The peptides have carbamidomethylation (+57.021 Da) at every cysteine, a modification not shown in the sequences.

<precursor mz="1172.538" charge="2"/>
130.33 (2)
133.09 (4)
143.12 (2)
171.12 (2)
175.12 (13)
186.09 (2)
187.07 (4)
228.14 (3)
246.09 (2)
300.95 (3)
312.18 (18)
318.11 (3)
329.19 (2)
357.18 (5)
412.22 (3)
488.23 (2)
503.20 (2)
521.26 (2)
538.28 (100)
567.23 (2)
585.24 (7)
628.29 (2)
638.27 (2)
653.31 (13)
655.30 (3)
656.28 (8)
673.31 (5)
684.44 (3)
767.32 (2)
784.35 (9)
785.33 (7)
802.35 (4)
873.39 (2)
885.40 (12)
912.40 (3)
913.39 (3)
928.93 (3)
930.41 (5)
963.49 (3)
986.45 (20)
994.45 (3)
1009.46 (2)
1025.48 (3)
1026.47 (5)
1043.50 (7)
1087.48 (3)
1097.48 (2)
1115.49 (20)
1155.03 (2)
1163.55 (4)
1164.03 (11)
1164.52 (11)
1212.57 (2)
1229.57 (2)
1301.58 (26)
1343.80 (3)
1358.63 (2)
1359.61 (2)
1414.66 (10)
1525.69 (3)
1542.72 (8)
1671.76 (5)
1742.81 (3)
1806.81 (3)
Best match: GLGEMNAEQLWETTMDPEHR, probability 99%
Theoretical neutral mass: 2343.0260 Da
Share of listed intensity explained: 85%
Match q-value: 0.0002
Protein match: DNA gyrase subunit B (gyrB, A0A1D2L125)
Residues: 583-602
Order not fixed by the main ion series: G1-L2, P17-E18
Assignments:
130.33 (2) <unassigned>
133.09 (4) <unassigned>
143.12 (2) <a2+>
171.12 (2) <b2+>
175.12 (13) <y1+>
186.09 (2) <internal NA>
187.07 (4) <internal GE>
228.14 (3) <b3+>
246.09 (2) <internal MN>
300.95 (3) <unassigned>
312.18 (18) <y2+>
318.11 (3) <internal GEM>
329.19 (2) <a4+>
357.18 (5) <b4+>
412.22 (3) <unassigned>
488.23 (2) <b5+>
503.20 (2) <unassigned>
521.26 (2) <y4-NH3+>
538.28 (100) <y4+>
567.23 (2) <unassigned>
585.24 (7) <b6-NH3+>
628.29 (2) <unassigned>
638.27 (2) <unassigned>
653.31 (13) <y5+>
655.30 (3) <b7-H2O+>
656.28 (8) <b7-NH3+>
673.31 (5) <b7+>
684.44 (3) <unassigned>
767.32 (2) <y6-NH3+>
784.35 (9) <y6+>
785.33 (7) <unassigned>
802.35 (4) <b8+>
873.39 (2) <unassigned>
885.40 (12) <y7+>
912.40 (3) <b9-H2O+>
913.39 (3) <b9-NH3+>
928.93 (3) <y15++>
930.41 (5) <b9+>
963.49 (3) <unassigned>
986.45 (20) <y8+>
994.45 (3) <y16++>
1009.46 (2) <unassigned>
1025.48 (3) <b10-H2O+>
1026.47 (5) <b10-NH3+>
1043.50 (7) <b10+>
1087.48 (3) <y18++>
1097.48 (2) <y9-H2O+>
1115.49 (20) <y9+>
1155.03 (2) <unassigned>
1163.55 (4) <unassigned>
1164.03 (11) <precursor-NH3++>
1164.52 (11) <unassigned>
1212.57 (2) <unassigned>
1229.57 (2) <b11+>
1301.58 (26) <y10+>
1343.80 (3) <unassigned>
1358.63 (2) <b12+>
1359.61 (2) <unassigned>
1414.66 (10) <y11+>
1525.69 (3) <y12-NH3+>
1542.72 (8) <y12+>
1671.76 (5) <y13+>
1742.81 (3) <y14+>
1806.81 (3) <unassigned>

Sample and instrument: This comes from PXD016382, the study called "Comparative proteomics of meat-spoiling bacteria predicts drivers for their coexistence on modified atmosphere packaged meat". Recorded for this sample: material: bacterial cells; medium: meat simulation medium; time: exponential growth phase. Protein digestion was performed with trypsin. Spectra from Q Exactive HF-X, fragmentation method HCD.